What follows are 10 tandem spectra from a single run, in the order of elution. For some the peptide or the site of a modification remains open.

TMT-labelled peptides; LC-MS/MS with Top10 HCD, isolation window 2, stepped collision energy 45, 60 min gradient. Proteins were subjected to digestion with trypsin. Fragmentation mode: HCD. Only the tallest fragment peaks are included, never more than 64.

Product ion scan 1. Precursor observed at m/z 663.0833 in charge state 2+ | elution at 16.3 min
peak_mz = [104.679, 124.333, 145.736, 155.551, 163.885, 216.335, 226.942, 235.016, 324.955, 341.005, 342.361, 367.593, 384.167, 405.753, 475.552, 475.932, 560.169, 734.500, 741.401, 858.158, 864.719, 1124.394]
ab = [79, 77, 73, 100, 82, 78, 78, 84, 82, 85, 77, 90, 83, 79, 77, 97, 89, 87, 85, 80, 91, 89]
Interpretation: no peptide assigned

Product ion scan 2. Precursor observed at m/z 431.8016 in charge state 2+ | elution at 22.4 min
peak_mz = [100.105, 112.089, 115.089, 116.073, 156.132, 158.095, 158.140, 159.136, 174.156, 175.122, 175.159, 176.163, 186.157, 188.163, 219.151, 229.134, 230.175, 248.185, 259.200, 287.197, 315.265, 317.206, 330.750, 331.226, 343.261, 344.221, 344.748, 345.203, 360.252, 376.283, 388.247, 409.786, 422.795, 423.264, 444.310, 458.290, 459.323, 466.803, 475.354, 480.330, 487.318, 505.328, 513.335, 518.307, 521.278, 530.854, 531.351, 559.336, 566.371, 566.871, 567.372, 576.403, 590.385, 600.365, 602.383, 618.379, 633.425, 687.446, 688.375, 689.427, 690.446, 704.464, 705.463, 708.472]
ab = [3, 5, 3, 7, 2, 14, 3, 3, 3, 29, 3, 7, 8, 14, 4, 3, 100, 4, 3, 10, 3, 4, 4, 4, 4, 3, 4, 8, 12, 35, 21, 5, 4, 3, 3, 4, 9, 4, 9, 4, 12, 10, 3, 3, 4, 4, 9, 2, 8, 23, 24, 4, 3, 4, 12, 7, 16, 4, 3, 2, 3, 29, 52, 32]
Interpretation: unknown

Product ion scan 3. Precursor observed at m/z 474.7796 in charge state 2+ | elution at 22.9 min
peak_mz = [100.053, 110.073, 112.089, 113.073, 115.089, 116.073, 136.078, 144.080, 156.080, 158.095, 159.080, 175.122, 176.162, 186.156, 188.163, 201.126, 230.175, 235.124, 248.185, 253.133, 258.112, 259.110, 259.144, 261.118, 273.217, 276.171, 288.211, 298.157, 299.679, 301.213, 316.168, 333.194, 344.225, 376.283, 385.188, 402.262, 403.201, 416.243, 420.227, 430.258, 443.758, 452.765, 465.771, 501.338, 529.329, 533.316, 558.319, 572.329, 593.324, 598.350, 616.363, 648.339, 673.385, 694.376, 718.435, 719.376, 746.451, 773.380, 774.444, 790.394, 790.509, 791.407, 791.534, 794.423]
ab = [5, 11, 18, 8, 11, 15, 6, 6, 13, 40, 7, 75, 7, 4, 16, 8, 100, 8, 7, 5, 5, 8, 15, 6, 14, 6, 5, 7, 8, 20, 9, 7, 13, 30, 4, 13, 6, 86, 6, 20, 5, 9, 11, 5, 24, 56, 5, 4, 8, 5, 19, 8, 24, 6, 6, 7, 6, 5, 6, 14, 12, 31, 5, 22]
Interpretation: [TMT6plex]-ADLSGTR, 80%
Marked peaks: 230.175 intact tag | 416.243 b2 | 175.122 y1 | 533.316 y5 | 158.095 y1-NH3 | 529.329 b3 | 673.385 b5 | 301.213 b1 | 616.363 b4 | 112.089 imm R-NH3 | 259.144 y2-NH3 | 273.217 a1 | 465.771 precursor-H2O++ | 316.168 y3-NH3 | 648.339 y6 | 333.194 y3 | 276.171 y2 | 420.227 y4 | 403.201 y4-NH3 | 598.350 b4-H2O

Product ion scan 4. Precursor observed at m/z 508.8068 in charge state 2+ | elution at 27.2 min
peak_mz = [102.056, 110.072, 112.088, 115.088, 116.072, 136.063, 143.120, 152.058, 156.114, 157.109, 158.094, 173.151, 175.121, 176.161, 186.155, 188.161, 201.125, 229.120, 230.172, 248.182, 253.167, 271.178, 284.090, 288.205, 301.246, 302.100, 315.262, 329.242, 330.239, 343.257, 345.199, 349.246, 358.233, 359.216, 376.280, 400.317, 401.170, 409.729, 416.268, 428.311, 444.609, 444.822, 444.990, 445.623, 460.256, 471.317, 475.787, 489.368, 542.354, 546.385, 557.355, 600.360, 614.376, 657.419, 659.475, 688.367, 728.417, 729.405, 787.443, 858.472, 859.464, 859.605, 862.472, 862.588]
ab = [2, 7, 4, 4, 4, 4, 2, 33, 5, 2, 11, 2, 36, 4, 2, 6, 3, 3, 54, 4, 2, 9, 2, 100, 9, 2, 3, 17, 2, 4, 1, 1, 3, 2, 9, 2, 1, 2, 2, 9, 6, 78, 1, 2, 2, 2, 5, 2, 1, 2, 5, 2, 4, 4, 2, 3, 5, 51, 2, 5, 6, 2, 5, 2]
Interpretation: [TMT6plex]-VVGDELR, 55%
Marked peaks: 288.205 y2 | 230.172 intact tag | 729.405 b5 | 175.121 y1 | 329.242 b1 | 158.094 y1-NH3 | 428.311 b2 | 301.246 a1 | 271.178 y2-NH3 | 112.088 imm R-NH3 | 688.367 y6 | 600.360 b4 | 400.317 a2 | 102.056 imm E | 302.100 int. GDE | 284.090 int. GDE-H2O | 157.109 y1-H2O | 401.170 int. VGDE

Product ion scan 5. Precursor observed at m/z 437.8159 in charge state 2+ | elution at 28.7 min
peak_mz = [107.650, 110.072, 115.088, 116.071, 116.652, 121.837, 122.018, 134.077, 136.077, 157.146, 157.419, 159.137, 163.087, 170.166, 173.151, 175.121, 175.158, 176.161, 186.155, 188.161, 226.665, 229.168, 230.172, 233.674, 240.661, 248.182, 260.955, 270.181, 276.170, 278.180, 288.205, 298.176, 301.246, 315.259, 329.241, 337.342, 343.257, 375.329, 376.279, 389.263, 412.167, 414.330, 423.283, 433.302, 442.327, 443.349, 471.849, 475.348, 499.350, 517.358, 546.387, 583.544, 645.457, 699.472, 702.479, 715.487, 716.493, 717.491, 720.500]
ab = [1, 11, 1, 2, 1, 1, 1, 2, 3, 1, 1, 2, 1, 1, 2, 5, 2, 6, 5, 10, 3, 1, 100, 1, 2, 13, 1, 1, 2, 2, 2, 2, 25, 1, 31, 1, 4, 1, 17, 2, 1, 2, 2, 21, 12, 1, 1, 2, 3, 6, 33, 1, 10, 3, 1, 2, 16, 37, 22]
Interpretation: unidentified

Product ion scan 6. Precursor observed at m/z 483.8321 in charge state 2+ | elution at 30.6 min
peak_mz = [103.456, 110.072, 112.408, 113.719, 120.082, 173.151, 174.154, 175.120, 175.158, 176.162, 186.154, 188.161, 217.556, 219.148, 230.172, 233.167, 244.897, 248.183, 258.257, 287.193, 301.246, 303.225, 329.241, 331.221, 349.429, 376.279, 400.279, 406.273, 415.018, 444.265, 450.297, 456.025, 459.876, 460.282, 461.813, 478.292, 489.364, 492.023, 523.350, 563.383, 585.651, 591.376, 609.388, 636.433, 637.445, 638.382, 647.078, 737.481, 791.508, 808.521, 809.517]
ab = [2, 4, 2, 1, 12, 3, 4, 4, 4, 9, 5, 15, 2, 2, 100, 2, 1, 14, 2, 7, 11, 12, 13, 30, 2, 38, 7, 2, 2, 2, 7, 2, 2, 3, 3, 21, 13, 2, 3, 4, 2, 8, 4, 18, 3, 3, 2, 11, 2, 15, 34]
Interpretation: not identified

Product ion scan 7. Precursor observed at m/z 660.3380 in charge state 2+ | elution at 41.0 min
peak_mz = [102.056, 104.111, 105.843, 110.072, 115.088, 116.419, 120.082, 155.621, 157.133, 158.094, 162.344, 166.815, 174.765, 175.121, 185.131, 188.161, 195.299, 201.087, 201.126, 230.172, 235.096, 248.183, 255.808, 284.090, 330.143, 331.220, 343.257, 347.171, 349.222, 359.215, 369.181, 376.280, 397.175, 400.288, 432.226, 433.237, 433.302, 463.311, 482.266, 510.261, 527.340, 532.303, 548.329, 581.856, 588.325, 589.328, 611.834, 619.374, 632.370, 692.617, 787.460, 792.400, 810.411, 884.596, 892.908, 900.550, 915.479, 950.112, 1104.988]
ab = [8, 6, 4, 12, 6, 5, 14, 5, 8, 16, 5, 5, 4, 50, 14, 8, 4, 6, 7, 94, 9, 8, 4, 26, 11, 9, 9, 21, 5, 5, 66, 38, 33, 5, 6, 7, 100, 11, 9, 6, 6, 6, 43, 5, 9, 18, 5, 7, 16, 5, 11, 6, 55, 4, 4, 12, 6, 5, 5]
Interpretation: unidentified

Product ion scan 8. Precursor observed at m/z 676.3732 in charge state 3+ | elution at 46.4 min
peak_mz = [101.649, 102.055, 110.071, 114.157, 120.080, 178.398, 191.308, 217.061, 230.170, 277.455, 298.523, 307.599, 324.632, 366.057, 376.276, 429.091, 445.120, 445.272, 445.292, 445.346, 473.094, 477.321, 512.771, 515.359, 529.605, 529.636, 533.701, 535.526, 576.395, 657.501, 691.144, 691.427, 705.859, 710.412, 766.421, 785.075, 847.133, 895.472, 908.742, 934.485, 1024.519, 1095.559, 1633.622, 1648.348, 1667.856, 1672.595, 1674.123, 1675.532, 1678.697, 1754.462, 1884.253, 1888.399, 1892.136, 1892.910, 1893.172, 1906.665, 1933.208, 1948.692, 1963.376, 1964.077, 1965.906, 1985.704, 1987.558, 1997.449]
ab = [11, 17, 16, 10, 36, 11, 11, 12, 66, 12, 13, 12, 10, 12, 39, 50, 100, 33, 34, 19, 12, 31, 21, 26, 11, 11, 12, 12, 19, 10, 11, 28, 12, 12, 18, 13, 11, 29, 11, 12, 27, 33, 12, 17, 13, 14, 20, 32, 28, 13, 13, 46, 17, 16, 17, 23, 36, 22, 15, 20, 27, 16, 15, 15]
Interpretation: [TMT6plex]-FFELEEALQDVTK[TMT6plex], 90%
Marked peaks: 230.170 intact tag | 376.276 y1 | 120.080 imm F | 1095.559 b7 | 477.321 y2 | 895.472 b5 | 691.427 y4 | 1024.519 b6 | 576.395 y3 | 766.421 b4 | 102.055 imm E

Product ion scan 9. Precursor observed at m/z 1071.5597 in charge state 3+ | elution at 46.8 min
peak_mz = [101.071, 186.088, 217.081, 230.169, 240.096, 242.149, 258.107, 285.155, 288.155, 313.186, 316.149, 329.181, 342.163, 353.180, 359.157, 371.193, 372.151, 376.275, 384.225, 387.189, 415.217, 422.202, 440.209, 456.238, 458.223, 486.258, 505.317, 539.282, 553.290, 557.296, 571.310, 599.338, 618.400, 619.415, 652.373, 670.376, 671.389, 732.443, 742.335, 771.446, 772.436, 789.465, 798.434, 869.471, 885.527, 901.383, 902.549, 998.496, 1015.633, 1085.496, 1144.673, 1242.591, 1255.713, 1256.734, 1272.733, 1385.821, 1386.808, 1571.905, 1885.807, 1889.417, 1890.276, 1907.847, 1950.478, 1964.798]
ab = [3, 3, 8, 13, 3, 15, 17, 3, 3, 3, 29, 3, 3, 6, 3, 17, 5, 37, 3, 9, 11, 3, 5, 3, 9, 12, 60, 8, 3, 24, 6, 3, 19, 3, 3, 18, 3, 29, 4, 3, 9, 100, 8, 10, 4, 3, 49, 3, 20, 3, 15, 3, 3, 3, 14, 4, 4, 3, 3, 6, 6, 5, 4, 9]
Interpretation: unidentified

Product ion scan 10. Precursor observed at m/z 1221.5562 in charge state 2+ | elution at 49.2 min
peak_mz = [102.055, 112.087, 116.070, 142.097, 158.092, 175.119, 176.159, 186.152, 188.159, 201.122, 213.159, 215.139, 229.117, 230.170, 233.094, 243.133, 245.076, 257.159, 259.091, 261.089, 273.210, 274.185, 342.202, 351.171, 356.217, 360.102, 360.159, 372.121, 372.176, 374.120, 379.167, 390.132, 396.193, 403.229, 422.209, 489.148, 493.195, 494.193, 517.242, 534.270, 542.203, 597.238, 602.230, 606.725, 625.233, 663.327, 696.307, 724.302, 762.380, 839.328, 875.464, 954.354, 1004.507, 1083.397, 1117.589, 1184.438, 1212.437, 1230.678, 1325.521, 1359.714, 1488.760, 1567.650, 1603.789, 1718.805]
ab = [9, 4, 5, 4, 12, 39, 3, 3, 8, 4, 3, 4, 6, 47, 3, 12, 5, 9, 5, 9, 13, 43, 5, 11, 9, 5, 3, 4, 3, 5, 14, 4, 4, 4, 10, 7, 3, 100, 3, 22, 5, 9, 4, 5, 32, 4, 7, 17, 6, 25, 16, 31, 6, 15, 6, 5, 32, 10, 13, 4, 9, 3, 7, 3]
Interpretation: [+229.1629]-C[+45.9877]DMVDDEELLELVEMEVR, 90%
Marked peaks: 494.193 b2 | 230.170 intact tag | 274.185 y2 | 175.119 y1 | 625.233 b3 | 1212.437 b8 | 954.354 b6 | 839.328 b5 | 534.270 y4 | 724.302 b4 | 875.464 y7 | 1083.397 b7 | 379.167 b1 | 1325.521 b9 | 158.092 y1-NH3 | 243.133 int. EL | 351.171 a1 | 1230.678 y10 | 102.055 imm E | 597.238 a3 | 257.159 y2-NH3 | 261.089 int. EM | 1488.760 y12 | 356.217 int. ELL | 696.307 a4 | 489.148 int. DDEE | 1603.789 y13 | 1004.507 y8 | 1117.589 y9 | 229.117 int. VE | 762.380 y6 | 1184.438 a8 | 259.091 int. EE | 245.076 int. DE | 374.120 int. DEE | 360.102 int. DDE | 342.202 int. ELV | 1359.714 y11 | 112.087 imm R-NH3 | 215.139 int. EL-CO | 390.132 int. EME | 403.229 y3 | 201.122 int. VE-CO | 372.121 int. EME-H2O | 372.176 int. EEL | 233.094 int. EM-CO | 517.242 y4-NH3 | 360.159 int. VEM | 1718.805 y14 | 1567.650 b11 | 213.159 int. LV